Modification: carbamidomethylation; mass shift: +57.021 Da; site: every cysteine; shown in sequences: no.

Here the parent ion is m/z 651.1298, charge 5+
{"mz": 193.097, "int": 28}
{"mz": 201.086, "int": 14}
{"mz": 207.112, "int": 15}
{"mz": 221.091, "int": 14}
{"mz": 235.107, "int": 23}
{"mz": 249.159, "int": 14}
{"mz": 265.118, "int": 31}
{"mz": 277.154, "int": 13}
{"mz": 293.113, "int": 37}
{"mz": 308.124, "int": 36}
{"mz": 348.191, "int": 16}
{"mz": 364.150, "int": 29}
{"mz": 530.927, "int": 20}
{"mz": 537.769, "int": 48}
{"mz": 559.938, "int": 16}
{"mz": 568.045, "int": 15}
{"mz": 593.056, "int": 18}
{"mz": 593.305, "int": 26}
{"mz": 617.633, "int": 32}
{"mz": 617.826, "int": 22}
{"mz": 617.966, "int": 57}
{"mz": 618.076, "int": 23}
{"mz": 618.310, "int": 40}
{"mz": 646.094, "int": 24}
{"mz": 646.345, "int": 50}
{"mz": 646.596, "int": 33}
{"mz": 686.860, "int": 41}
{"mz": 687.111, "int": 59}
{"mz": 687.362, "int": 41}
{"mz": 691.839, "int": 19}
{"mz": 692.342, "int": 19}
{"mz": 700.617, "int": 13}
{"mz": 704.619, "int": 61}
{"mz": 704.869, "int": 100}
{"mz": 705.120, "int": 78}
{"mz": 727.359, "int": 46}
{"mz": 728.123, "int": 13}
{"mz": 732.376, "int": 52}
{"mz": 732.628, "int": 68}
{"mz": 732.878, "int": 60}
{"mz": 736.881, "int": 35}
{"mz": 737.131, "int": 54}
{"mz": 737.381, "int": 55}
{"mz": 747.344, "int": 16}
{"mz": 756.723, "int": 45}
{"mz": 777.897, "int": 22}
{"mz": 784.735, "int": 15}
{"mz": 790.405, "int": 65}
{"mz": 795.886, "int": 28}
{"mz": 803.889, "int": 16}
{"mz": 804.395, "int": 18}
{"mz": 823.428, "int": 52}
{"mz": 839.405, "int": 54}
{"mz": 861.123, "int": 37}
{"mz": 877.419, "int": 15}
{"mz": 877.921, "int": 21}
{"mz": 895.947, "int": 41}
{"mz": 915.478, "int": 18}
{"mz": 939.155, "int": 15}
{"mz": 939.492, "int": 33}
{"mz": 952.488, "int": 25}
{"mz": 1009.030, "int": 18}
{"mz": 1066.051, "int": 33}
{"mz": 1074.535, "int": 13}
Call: SGYEAYLVTHNLLISHAEAVEAYRKCEK [0.99]
Elemental formula: C144H223N39O45S
Precursor error: +1.4 ppm
Intensity explained: 30%
Cleavages seen: 15 of 27
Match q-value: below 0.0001
Observed mass: 3250.613 Da
Residues whose order the peaks leave open: S1-Y3, V8-T9, E18-K25, C26-K28
Marked peaks: {"b3": 308.124, "int(AYL)": 348.191, "int(YEA)": 364.150, "y13(3+)": 530.927, "y14(3+)": 559.938, "y10-H2O(2+)": 618.310, "y11(2+)": 691.839, "y11(2+) M+1": 692.342, "y12(2+)": 727.359, "y19(3+)": 756.723, "y13(2+)": 795.886, "y21(3+)": 823.428, "y14(2+)": 839.405, "y22(3+)": 861.123, "y15(2+)": 895.947, "y23(3+)": 915.478, "y24(3+)": 939.155, "b25(3+)": 939.492, "y16(2+)": 952.488, "y17(2+)": 1009.030, "y18(2+)": 1066.051}

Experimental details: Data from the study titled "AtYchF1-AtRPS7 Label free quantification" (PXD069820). The sample comes from Arabidopsis thaliana. Recorded for this sample: material: whole seedlings; time: 11 days old. The digesting enzyme was trypsin. Instrument: Orbitrap Fusion Lumos; fragmentation: HCD.